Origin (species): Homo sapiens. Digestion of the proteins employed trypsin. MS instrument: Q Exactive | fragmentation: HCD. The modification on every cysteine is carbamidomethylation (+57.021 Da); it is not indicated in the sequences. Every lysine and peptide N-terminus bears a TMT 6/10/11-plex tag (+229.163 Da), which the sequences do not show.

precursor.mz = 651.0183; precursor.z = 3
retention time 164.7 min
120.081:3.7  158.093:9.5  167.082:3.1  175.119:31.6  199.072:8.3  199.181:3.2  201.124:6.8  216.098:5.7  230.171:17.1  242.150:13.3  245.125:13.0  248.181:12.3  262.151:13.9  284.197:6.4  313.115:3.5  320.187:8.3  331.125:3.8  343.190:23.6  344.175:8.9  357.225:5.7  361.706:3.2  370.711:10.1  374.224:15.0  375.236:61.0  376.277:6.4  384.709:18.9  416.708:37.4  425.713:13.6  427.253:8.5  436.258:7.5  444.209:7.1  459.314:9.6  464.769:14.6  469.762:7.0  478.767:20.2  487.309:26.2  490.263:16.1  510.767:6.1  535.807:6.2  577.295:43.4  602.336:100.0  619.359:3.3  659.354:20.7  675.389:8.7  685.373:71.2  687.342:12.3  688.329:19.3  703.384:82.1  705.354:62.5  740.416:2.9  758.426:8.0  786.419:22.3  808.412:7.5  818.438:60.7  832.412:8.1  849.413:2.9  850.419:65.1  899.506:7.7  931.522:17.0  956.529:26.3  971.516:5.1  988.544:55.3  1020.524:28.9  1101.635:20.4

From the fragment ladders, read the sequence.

In neutral form, the 3+ precursor at m/z 651.0183 has a mass of 1950.033 Da.

The y ions, taken from the C-terminus, build up from water plus a proton (19.018):
y1 175.119: +156.101 = R
y2 262.151: +87.032 = S
y3 375.236: +113.085 = L/I
y4 490.263: +115.027 = D
y5 577.295: +87.032 = S
y6 705.354: +128.059 = Q
y7 818.438: +113.084 = L/I
y8 931.522: +113.084 = L/I
y9 988.544: +57.022 = G
y10 1101.635: +113.091 = L/I
Going from the last y ion to the whole peptide (MH+): 849.41 = a gap, left open

Start at 1.007 (a proton) and follow the b series from the N-terminus:
b2 374.224: +373.217 = maybe G + S, after taking off the terminal +229.16; order not shown
b3 487.309: +113.085 = L/I
b4 602.336: +115.027 = D
b5 703.384: +101.048 = T
b6 850.419: +147.035 = M(+15.99)
b8 1020.524: +170.105 = maybe A + V, or G + L/I; order not shown

Partial sequence: [gap 373.217]LDTM[+15.9949]LGLLQSDLSR. L is written for L/I.

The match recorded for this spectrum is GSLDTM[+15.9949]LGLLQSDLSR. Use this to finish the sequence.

373.217 = [+229.1629]-GS (calculated 373.216)
Peptide mass: 1950.029 Da (calculated).

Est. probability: 0.99
Ion assignments: 602.336 b4, 703.384 b5, 685.373 b5-H2O, 850.419 b6, 705.354 y6, 375.236 y3, 818.438 y7, 988.544 y9, 577.295 y5, 175.119 y1, 1020.524 b8, 956.529 b8-CH4SO, 487.309 b3, 786.419 b6-CH4SO, 1101.635 y10, 688.329 y6-NH3, 230.171 intact tag, 931.522 y8, 490.263 y4, 374.224 b2, 262.151 y2, 242.150 internal LQ, 245.125 y2-NH3, 687.342 y6-H2O, 459.314 a3, 158.093 y1-NH3, 344.175 y6-H2O^2, 675.389 a5, 832.412 b6-H2O, 899.506 b7-CH4SO, 444.209 internal LQSD, 201.124 internal SL, 284.197 internal LGL, 357.225 y3-H2O, 216.098 internal QS, 971.516 y9-NH3, 331.125 internal QSD, 313.115 internal QSD-H2O